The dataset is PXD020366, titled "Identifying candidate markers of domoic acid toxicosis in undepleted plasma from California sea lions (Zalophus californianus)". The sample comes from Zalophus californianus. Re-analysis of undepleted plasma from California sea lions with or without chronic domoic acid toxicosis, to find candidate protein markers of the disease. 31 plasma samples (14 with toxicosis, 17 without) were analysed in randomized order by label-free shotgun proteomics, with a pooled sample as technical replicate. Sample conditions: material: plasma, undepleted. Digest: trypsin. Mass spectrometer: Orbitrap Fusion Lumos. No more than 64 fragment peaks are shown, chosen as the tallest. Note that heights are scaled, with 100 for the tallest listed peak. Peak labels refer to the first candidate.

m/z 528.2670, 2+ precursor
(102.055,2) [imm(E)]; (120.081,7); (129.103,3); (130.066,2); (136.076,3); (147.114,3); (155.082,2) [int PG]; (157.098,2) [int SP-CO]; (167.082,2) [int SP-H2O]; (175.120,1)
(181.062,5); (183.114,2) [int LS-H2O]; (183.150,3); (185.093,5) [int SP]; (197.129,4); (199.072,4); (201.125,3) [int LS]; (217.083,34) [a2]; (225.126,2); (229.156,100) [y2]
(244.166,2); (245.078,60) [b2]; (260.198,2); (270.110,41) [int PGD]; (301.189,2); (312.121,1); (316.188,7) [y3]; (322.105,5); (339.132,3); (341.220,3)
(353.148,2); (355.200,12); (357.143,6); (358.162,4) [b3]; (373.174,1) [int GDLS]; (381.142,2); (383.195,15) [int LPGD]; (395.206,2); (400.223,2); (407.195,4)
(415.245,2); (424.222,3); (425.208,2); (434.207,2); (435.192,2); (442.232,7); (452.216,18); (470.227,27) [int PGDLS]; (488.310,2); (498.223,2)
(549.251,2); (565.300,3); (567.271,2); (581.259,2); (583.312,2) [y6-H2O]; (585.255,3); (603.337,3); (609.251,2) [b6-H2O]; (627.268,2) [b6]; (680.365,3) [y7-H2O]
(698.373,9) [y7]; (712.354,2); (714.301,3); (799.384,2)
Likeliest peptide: DELPGDLSPL
Reliability: almost certain
Alternative assignments: none found
PTMs: none
Intensity explained: 70%
Protein match: Albumin (ALB, A0A6J2DJK1)
Position in protein: 320-329
Protein's organism: Zalophus californianus
Observed mass: 1054.519 Da
Specificity: one end was not made by the enzyme
Residues whose order the peaks leave open: D1-E2, P4-D6, P9-L10